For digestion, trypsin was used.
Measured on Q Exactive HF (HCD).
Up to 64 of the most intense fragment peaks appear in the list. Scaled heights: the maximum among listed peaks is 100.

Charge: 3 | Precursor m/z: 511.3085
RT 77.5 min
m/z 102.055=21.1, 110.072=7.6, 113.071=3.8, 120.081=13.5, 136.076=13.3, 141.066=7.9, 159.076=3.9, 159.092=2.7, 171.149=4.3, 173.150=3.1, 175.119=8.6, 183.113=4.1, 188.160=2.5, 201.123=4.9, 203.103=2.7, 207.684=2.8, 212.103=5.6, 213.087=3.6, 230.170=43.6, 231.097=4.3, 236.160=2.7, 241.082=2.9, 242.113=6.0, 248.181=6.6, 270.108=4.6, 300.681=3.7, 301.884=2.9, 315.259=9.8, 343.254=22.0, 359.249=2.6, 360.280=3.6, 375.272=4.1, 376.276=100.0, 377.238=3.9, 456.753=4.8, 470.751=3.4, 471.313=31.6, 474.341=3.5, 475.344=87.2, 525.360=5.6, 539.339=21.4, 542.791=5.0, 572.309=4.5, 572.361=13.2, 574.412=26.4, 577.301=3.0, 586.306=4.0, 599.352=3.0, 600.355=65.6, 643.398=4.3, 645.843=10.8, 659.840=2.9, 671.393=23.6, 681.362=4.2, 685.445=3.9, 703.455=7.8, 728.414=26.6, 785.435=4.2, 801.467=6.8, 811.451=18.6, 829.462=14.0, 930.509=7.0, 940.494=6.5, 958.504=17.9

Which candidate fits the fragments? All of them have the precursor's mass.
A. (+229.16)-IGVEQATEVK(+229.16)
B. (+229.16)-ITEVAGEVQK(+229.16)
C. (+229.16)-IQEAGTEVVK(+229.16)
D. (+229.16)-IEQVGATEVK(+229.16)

Option: C; peptide: (+229.16)-IQEAGTEVVK(+229.16). Matching b and y ions: 3 for A, 2 for B, 11 for C and 4 for D.

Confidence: 0.99
Matched peaks:
376.276: y1+
475.344: y2+
600.355: b3+
230.170: intact tag
471.313: b2+
728.414: b5+
574.412: y3+
671.393: b4+
343.254: b1+
102.055: immonium E
811.451: b6-H2O+
958.504: b7+
829.462: b6+
572.361: a3+
315.259: a1+
141.066: internal GT-H2O
703.455: y4+
930.509: a7+
801.467: a6+
940.494: b7-H2O+
231.097: internal TE
643.398: a4+
159.076: internal GT
685.445: y4-H2O+
213.087: internal TE-H2O
203.103: internal TE-CO
359.249: y1-NH3+